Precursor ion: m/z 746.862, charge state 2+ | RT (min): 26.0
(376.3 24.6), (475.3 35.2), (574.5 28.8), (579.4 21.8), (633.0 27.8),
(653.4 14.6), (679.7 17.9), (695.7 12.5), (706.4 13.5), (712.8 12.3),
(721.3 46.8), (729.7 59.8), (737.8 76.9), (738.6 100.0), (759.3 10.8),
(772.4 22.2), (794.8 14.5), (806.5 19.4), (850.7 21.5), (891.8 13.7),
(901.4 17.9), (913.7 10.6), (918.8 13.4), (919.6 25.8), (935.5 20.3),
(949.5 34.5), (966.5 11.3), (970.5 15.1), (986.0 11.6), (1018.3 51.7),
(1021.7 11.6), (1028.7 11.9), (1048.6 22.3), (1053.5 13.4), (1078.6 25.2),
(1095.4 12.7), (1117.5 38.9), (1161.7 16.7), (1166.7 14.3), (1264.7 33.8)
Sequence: DIGEEDLFVVNDK (almost certain, 99%)
Modifications: none
Chemical formula: C65H101N15O25
Theoretical neutral mass: 1491.7093 Da
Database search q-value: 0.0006
Source protein: Cullin-3A (CUL3A, Q9ZVH4)
Taxon: Arabidopsis thaliana
Neutral mass: 1491.709 Da
Order taken from the database: D1-I2, G3-E4, D6-L7, N11-K13
Marked peaks:
y3: 376.3
y4: 475.3
y5: 574.5
y6: 721.3
y8: 949.5
y9: 1078.6
y11: 1264.7
y11^2: 633.0
b7: 772.4
b8: 919.6
b9: 1018.3
b10: 1117.5
b8-H2O: 901.4
precursor-H2O^2: 737.8

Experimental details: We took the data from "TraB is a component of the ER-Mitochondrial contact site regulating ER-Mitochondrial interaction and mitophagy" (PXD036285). Species sampled: Arabidopsis thaliana. Recorded for this sample: material: cell suspension culture; strain: PSB-D. Proteins were proteolysed with trypsin. The peptides were measured on LTQ Orbitrap Velos. Fragment masses are of low resolution, good to about 0.5 m/z.